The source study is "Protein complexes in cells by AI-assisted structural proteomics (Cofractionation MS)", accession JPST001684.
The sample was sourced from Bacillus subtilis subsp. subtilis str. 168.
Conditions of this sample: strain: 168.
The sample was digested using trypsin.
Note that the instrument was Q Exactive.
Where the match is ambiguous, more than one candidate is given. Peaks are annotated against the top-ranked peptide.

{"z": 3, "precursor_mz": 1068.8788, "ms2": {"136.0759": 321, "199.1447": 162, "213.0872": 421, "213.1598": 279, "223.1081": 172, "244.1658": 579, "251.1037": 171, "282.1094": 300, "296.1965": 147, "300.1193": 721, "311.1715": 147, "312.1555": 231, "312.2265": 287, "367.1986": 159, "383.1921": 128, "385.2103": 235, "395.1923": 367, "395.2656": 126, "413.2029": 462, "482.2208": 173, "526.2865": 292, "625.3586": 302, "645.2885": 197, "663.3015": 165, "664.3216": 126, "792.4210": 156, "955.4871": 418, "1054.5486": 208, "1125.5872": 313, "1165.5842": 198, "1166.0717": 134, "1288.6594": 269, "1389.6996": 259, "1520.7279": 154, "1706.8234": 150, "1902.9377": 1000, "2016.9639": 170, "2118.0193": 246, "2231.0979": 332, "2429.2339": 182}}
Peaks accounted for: 244.1658 y2 | 664.3216 y6 | 792.4210 y7 | 955.4871 y8 | 1054.5486 y9 | 1125.5872 y10 | 1288.6594 y11 | 1389.6996 y12 | 1520.7279 y13 | 1706.8234 y15 | 1902.9377 y17 | 2016.9639 y18 | 2118.0193 y19 | 2231.0979 y20 | 1165.5842 y21^2+ | 2429.2339 y22 | 251.1037 b2 | 663.3015 b6 | 645.2885 b6-H2O | 223.1081 a2 | 199.1447 internal VV | 213.0872 internal PD | 213.1598 internal IV | 282.1094 internal SPD-H2O | 300.1193 internal SPD | 311.1715 internal NPV | 312.1555 internal PVD | 312.2265 internal IVV | 383.1921 internal PVDA | 413.2029 internal PDSI | 526.2865 internal PDSII | 136.0759 Imm-Y
Candidates:
#1 YSPDSIIVVLTNPVDAMTYAVYKESGFPK	99%
Mods: none
Elemental formula: C148H226N32O45S
Mass error: +1.4 ppm
Explained intensity: 85%
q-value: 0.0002
From protein: Malate dehydrogenase (mdh, P49814)
Protein's organism: Bacillus subtilis